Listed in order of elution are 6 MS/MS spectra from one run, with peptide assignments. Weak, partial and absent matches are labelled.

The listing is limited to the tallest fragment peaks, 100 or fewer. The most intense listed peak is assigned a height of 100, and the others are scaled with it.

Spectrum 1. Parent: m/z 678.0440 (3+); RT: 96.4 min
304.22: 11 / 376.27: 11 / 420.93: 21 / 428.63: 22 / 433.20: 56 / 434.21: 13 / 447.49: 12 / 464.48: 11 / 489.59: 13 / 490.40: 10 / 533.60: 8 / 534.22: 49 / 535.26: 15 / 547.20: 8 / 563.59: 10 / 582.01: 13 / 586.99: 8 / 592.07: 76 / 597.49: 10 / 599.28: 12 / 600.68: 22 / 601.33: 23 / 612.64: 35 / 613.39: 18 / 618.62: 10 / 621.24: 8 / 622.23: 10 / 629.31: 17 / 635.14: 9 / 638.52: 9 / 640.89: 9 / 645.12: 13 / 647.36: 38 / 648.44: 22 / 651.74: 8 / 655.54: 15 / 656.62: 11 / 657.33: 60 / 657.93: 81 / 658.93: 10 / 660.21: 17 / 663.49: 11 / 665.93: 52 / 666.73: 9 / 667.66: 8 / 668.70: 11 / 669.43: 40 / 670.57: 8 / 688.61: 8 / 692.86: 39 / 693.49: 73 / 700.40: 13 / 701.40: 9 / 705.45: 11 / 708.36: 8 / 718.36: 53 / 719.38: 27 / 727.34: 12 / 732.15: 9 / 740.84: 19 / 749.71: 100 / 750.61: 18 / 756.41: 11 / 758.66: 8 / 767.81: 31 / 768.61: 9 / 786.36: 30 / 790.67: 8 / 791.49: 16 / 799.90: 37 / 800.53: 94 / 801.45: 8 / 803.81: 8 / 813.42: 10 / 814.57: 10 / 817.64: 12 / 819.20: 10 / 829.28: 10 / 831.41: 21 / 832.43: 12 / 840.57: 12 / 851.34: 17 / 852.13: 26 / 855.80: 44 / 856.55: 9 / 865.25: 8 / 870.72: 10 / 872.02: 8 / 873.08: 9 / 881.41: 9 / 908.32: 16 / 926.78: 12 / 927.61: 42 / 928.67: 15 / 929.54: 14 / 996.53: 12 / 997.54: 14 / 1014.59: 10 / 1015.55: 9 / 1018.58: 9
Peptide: (tmt)-QLQQLSSWLALTEER as its M+1 isotope
Certainty: confident
What each peak is:
- y2, 304.22
- y3, 433.20
- y3 13C, 434.21
- y4, 534.22
- y4 13C, 535.26
- b3, 599.28
- y5-H2O, 629.31
- y5, 647.36
- b9++, 657.33
- b10++, 692.86
- y6-H2O, 700.40
- y6, 718.36
- y6 13C, 719.38
- b4, 727.34
- b11++, 749.71
- b12++, 799.90
- y7, 831.41
- y7 13C, 832.43
- b5, 840.57
- b6, 927.61
- b6 13C, 928.67
- b7, 1014.59

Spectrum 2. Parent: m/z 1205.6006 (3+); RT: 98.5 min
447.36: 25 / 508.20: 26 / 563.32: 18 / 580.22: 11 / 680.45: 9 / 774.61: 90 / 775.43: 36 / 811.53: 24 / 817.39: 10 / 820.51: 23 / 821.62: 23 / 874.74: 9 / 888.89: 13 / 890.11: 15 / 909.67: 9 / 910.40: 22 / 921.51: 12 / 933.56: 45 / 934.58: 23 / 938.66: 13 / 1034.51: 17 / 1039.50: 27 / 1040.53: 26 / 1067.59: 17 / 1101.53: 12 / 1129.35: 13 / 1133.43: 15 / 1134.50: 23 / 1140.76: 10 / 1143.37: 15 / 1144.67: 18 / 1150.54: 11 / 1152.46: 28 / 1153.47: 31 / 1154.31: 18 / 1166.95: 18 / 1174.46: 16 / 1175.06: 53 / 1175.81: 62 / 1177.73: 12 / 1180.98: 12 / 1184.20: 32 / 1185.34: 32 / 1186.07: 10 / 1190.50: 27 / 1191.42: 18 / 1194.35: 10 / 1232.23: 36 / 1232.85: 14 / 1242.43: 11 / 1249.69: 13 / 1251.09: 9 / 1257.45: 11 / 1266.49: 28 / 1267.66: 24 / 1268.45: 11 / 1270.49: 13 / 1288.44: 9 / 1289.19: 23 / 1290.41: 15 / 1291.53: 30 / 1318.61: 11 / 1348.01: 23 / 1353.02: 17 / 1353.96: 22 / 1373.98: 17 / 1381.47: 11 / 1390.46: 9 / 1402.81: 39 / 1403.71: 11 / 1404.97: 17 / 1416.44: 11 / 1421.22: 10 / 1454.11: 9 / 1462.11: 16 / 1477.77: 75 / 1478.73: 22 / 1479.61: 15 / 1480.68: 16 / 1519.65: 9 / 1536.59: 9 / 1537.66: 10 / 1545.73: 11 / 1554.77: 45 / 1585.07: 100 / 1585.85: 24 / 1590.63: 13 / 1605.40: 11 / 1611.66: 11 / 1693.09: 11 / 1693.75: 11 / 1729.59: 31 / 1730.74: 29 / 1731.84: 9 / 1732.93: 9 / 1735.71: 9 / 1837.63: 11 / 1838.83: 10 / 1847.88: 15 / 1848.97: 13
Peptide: (tmt)-YDATMVEINPMVEDS(fo)DGK(tmt)VLC(nem)MDAK(tmt)
Certainty: leaning
What each peak is:
- y2, 447.36
- b2, 508.20
- b4, 680.45
- y9++, 774.61
- b5, 811.53
- b6, 910.40
- y5, 921.51
- y6, 1034.51
- b7, 1039.50
- y7, 1133.43
- b8-H2O, 1134.50
- b8, 1152.46
- y16++, 1175.06
- y17++, 1232.23
- b9, 1266.49
- b9 13C, 1267.66
- b20++, 1348.01
- y19++, 1353.02
- y20++, 1402.81
- b23++, 1585.07

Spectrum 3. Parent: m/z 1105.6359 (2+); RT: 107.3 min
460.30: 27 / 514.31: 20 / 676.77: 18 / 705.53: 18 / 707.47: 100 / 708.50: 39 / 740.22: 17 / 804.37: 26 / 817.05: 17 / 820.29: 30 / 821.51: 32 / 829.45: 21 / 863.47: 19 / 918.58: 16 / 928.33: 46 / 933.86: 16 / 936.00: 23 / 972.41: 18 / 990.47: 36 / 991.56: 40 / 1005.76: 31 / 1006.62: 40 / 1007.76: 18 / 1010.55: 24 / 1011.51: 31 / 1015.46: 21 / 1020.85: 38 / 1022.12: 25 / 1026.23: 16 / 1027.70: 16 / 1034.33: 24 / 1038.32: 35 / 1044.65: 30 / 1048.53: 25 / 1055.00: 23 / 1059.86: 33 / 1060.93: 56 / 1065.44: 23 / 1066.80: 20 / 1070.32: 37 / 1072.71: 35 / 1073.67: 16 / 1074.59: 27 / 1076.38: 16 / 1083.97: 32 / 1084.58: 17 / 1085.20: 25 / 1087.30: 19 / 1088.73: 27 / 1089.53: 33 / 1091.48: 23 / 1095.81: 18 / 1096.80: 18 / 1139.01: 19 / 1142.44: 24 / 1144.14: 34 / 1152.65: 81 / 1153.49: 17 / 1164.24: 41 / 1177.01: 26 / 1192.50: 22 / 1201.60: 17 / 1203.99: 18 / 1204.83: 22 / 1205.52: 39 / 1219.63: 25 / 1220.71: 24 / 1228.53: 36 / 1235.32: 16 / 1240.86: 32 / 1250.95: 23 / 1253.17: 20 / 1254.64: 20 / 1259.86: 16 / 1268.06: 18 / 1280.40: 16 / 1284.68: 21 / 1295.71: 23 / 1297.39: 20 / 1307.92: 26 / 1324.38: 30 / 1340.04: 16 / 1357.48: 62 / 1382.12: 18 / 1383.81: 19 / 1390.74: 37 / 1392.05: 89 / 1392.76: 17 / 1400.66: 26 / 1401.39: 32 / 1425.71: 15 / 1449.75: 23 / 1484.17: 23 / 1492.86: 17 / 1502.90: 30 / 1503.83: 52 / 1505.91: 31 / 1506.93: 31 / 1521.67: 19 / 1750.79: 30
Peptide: (tmt)-MVMLGTQLTGQLPFSK(tmt) as its M+1 isotope
Certainty: doubtful
Runners-up: (tmt)-MVMLGTQLTGQ(deam)LPFSK(tmt) [doubtful]
What each peak is for the leading candidate:
- b2, 460.30
- y4, 707.47
- y4 13C, 708.50
- y5, 820.29
- b7-H2O, 972.41
- b7, 990.47
- y7, 1005.76
- b9, 1204.83
- y9, 1219.63
- y9 13C, 1220.71
- b12, 1502.90
- y12, 1505.91
- y12 13C, 1506.93

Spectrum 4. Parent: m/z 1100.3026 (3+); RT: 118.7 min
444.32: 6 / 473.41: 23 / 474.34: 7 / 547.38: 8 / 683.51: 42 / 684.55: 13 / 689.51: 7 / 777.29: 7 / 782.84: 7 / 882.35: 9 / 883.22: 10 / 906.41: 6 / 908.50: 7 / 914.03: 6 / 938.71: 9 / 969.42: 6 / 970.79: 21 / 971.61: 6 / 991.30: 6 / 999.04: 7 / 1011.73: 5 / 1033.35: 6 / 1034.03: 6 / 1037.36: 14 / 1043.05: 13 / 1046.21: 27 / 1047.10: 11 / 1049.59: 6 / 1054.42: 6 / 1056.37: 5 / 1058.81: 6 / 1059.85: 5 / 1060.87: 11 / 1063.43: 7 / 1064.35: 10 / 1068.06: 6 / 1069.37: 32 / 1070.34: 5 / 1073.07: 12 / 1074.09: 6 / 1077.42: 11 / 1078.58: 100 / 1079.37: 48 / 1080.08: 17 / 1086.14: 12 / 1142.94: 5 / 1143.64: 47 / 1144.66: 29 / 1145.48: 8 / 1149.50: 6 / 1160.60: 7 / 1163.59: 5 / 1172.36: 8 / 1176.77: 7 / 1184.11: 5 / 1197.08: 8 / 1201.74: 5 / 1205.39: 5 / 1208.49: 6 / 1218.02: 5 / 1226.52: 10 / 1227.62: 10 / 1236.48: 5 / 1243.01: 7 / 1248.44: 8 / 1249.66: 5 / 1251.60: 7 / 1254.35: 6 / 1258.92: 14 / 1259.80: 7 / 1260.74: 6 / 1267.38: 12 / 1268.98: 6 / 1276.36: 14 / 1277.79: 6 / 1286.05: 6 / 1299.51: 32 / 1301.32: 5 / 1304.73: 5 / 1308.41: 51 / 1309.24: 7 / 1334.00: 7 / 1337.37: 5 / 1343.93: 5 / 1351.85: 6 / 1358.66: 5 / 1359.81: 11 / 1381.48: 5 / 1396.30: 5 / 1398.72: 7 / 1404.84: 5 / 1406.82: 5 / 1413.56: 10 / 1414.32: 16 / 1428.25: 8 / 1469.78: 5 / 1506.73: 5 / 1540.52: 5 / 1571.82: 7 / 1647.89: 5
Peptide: (tmt)-TIPYSDK(tmt)LFGM(ox)VLGSAPYTVPLPK(tmt) as its M+1 isotope
Certainty: confident
What each peak is:
- b2, 444.32
- y2, 473.41
- y2 13C, 474.34
- y4, 683.51
- y4 13C, 684.55
- b6, 906.41
- b13++, 970.79
- b15++, 1043.05
- b16-H2O++, 1069.37
- b16++, 1078.58
- y8, 1143.64
- y8 13C, 1144.66
- y19++, 1254.35
- b19++, 1258.92
- b20-H2O++, 1299.51
- b20++, 1308.41
- b8-NH3, 1359.81
- b22++, 1413.56
- y22++, 1428.25

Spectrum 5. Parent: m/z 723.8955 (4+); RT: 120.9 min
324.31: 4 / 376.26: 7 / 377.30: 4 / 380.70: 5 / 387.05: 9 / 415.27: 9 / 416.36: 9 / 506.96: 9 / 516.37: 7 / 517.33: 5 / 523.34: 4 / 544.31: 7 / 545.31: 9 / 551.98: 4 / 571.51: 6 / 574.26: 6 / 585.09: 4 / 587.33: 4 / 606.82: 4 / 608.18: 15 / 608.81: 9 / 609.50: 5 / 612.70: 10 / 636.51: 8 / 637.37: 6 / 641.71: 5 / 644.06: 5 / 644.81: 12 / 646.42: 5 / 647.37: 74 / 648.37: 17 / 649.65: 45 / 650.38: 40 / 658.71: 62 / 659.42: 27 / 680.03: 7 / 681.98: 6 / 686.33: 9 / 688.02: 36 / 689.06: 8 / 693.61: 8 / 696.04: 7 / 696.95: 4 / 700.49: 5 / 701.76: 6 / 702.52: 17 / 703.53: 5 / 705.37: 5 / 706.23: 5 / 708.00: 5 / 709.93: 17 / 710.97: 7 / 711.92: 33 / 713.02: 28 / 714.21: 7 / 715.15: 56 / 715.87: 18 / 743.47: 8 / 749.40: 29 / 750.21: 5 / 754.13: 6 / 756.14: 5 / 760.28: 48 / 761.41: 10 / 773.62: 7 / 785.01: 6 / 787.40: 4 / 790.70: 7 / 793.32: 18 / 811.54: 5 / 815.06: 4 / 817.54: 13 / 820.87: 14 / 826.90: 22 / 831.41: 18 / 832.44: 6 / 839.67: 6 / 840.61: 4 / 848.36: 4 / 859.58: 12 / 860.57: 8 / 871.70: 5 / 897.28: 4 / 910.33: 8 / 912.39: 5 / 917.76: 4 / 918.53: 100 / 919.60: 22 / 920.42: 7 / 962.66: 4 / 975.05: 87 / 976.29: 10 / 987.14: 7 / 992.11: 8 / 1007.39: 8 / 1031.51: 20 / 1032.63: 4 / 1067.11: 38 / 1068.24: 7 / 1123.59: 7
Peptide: (tmt)-K(tmt)ADC(nem)TITMADSDLLALMT(-h2o)GK(tmt)
Certainty: leaning
What each peak is:
- y1, 376.26
- y2-H2O, 415.27
- y6++ or y2-NH3, 416.36
- y3, 516.37
- b1, 587.33
- y4, 647.37
- y4 13C, 648.37
- b7++ or b2, 658.71
- y11++, 688.02
- y5-NH3, 743.47
- y5, 760.28
- y5 13C, 761.41
- b10++, 817.54
- y6, 831.41
- y6 13C, 832.44
- b12++, 918.53
- b13++, 975.05
- b14++, 1031.51
- b15++, 1067.11

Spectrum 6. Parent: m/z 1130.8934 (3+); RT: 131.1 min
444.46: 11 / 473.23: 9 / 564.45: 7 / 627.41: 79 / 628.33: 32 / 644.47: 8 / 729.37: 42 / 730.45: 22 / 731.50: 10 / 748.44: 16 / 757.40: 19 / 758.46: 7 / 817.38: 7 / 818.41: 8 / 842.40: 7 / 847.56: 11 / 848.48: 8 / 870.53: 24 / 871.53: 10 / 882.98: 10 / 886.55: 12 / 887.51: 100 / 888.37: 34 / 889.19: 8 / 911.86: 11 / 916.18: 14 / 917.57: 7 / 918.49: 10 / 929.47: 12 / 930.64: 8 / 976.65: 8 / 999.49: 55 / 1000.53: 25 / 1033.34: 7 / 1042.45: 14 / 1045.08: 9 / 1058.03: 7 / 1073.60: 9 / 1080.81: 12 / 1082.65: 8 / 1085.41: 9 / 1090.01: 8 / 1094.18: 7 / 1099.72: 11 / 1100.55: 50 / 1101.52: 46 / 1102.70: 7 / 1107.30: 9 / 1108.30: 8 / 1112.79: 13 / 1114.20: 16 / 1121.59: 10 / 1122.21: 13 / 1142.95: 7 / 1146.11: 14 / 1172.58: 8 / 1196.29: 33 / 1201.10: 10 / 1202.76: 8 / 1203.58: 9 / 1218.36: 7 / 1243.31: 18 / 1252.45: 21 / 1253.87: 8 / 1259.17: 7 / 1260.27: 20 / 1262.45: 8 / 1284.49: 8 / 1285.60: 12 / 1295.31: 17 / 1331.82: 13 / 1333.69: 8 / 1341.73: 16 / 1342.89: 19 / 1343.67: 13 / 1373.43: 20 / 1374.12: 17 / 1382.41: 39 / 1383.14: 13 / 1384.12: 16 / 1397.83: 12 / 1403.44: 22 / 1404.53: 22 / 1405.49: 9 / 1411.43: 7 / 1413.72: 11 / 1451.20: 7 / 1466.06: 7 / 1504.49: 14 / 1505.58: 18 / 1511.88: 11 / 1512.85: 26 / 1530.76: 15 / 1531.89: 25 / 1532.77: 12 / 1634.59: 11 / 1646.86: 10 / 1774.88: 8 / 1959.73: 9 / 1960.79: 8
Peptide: (tmt)-EVWLLETPQADDFWC(nem)EGEPYPGPK(tmt) as its M+1 isotope
Certainty: fairly confident
Runners-up: (tmt)-EVWLLETPQ(deam)ADDFWC(nem)EGEPYPGPK(tmt) [doubtful]
What each peak is for the leading candidate:
- y6++, 444.46
- y2, 473.23
- y4, 627.41
- y4 13C, 628.33
- b3, 644.47
- b4, 757.40
- b4 13C, 758.46
- b5, 870.53
- b5 13C, 871.53
- y6, 887.51
- y6 13C, 888.37
- b6, 999.49
- b6 13C, 1000.53
- y8, 1073.60
- b7-H2O, 1082.65
- b7, 1100.55
- y18++, 1196.29
- y9, 1202.76
- y21++, 1374.12
- b20++, 1382.41
- b11, 1511.88

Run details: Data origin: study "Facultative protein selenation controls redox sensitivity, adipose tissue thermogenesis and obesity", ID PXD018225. Sample: Mus musculus. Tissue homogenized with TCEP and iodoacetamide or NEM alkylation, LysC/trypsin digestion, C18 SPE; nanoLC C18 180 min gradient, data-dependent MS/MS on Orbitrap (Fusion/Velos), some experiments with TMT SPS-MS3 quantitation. The protein sample was treated with trypsin for digestion. Instrument used: LTQ Orbitrap Velos. Fragmentation used: CID. MS2 resolution: low (0.5 m/z tolerance).